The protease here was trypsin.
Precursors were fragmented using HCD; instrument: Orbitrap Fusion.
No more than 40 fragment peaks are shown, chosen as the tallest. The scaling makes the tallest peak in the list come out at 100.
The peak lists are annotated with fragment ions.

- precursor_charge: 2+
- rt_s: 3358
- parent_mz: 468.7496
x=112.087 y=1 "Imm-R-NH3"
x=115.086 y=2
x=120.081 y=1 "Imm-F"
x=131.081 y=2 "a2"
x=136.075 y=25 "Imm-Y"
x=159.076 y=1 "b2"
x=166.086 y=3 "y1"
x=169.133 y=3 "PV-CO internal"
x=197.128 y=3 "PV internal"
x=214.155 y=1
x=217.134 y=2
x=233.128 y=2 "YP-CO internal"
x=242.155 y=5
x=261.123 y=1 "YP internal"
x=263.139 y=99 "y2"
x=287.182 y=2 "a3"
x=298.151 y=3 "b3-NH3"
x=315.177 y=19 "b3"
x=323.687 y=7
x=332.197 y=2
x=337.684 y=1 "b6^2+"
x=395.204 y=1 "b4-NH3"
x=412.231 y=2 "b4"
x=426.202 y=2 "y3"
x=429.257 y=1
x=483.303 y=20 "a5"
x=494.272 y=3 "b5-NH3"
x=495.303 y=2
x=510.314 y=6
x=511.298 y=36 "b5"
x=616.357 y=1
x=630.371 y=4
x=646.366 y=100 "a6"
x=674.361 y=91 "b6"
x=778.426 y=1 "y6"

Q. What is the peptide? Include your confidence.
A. SARPVYPF (0.99)

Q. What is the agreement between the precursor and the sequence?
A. By calculation the m/z is 468.7505, which means an error of -2.0 ppm.

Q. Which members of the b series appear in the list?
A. b2, b3, b4, b5 and b6.